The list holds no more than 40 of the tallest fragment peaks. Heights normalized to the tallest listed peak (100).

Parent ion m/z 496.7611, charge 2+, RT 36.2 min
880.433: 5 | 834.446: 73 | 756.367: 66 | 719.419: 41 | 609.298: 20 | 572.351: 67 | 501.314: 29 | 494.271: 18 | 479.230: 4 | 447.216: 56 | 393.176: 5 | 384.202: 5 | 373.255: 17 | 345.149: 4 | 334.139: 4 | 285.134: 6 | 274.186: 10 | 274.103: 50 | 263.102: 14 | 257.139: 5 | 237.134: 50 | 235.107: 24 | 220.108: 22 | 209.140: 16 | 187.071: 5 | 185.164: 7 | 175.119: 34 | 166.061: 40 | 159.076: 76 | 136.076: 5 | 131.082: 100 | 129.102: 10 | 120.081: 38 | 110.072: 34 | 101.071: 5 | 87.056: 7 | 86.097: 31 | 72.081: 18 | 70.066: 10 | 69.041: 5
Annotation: 72.081 is imm V; 101.071 is imm Q; 120.081 is imm F; 131.082 is a2; 159.076 is b2; 175.119 is y1; 187.071 is internal-AD; 235.107 is internal-DF-CO; 263.102 is internal-DF; 274.103 is b3; 274.186 is y2; 334.139 is internal-ADF; 373.255 is y3; 501.314 is y4; 572.351 is y5; 719.419 is y6; 834.446 is y7
Potential peptides:
1. SADFAQVVR [almost certain, 99%]
Modifications: none
Elemental formula: C43H69N13O14
Error: -1.1 ppm
Taxon: Paracoccus denitrificans
Order not fixed by the main ion series: S1-A2
Likely interfering peptide: VHFDATFR [z=2] - 237.134 is b2; 384.202 is b3; 494.271 is y4; 609.298 is y5; 756.367 is y6

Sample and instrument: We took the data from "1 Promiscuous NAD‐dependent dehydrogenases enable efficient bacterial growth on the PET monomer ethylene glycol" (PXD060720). Biological source: Paracoccus denitrificans SD1. Experimental condition: material: cells. Protease for the digest: trypsin. Mass spectrometer: Orbitrap Exploris 480. Fragmentation method: HCD.